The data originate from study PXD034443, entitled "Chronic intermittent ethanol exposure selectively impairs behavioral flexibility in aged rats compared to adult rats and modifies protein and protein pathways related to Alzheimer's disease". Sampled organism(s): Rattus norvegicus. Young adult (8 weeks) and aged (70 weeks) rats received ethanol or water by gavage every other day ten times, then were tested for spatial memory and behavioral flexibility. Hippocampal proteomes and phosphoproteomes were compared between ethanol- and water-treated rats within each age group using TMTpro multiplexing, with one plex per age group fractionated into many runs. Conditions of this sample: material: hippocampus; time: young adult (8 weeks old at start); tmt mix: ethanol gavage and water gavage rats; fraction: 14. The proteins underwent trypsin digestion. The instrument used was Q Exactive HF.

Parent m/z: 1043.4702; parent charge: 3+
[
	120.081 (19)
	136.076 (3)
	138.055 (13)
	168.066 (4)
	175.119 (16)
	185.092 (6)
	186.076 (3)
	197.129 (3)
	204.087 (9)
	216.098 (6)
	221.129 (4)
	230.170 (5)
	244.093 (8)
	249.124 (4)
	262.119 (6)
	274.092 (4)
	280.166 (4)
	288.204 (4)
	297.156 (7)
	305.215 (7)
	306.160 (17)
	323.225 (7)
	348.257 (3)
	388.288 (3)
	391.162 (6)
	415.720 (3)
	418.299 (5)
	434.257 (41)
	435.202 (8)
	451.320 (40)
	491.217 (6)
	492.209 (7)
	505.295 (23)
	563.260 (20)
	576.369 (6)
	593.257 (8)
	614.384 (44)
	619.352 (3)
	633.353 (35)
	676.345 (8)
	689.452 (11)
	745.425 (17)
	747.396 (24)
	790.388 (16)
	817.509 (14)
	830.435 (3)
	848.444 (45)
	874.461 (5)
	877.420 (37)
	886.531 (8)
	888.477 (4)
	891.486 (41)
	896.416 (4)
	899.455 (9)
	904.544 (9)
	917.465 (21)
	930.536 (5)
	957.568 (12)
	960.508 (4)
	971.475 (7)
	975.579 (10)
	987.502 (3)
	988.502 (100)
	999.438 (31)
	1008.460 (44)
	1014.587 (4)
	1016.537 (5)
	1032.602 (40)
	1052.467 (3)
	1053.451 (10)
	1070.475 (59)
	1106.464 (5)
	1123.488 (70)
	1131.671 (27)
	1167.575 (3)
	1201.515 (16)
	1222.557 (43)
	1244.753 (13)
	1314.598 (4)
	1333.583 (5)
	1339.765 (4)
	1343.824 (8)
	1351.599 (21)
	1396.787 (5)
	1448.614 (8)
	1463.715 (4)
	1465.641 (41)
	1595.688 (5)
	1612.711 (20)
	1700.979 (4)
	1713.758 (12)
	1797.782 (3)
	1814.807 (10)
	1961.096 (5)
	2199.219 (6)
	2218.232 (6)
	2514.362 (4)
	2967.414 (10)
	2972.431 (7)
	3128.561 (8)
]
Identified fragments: 175.119 (y1 +R), 306.160 (y2 +M), 435.202 (y3 +E), 563.260 (y4 +Q), 676.345 (y5 +I), 790.388 (y6 +N), 877.420 (y7 +S), 1008.460 (y8 +M), 1123.488 (y9 +D), 1222.557 (y10 +V), 1351.599 (y11 +E), 1465.641 (y12 +N), 1612.711 (y13 +F), 1713.758 (y14 +T), 1814.807 (y15 +T), 434.257 (b1 +[TMTpro]-E), 505.295 (b2 +A), 633.353 (b3 +Q), 747.396 (b4 +N), 848.444 (b5 +T), 999.438 (b6 +C[Trioxidation]), 1070.475 (b7 +A), 1201.515 (b8 +M), 1314.598 (b9 +L), 1106.464 (y9-NH3), 1333.583 (y11-H2O), 1448.614 (y12-NH3), 1595.688 (y13-NH3), 1797.782 (y15-NH3), 830.435 (b5-H2O), 1052.467 (b7-H2O), 1053.451 (b7-NH3), 216.098 (NT internal), 221.129 (TF-CO internal), 244.093 (NE internal), 249.124 (TF internal), 262.119 (FN internal), 391.162 (FNE internal), 492.209 (TFNE internal), 120.081 (imm F), 305.215 (tag ion)
Sequences that fit: {"[TMTpro]-EAQNTC[Trioxidation]AMLTTFNEVDMSNIQEMR": "90%"}
PTMs: a TMTpro tag on the N-terminus and trioxidation on C6
Chemical formula: C120[13C]7H207N33[15N]2O48S4
Matched intensity: 55%
Backbone bonds with an ion: 23 of 23
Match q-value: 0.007